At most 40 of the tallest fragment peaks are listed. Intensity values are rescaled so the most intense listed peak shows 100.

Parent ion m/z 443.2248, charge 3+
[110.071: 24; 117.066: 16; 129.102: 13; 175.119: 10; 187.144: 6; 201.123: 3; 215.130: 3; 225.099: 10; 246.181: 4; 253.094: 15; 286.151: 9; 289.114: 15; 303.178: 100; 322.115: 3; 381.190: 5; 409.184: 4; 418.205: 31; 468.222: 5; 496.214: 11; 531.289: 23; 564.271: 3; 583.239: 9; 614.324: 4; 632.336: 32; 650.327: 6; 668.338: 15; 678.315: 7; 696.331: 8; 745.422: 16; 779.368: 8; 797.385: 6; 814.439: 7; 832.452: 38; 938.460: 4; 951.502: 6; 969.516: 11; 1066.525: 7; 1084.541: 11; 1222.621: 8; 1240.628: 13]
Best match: SGVDHSLTLDQR (0.99)
Modified residues: none; Chemical formula: C54H90N18O21; Explained intensity: 86%; Backbone bonds with an ion: 10 of 11; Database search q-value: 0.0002
Marked peaks: y2 303.18, y7 832.45, y5 632.34, y3 418.21, imm H 110.07, y4 531.29, a2 117.07, y6 745.42, a7 668.34, int(DH) 253.09, y11 1240.63, y9 1084.54, b5 496.21, y8 969.52, y1 175.12, int(HS) 225.10, y2-NH3 286.15, b7 696.33, b8-H2O 779.37, y11-H2O 1222.62, b7-H2O 678.32, y9-H2O 1066.53, y7-H2O 814.44, y8-H2O 951.50, b8 797.39, a5 468.22, y5-H2O 614.32, int(GVDH) 409.18, int(SL) 201.12

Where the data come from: The proteins were cleaved with trypsin.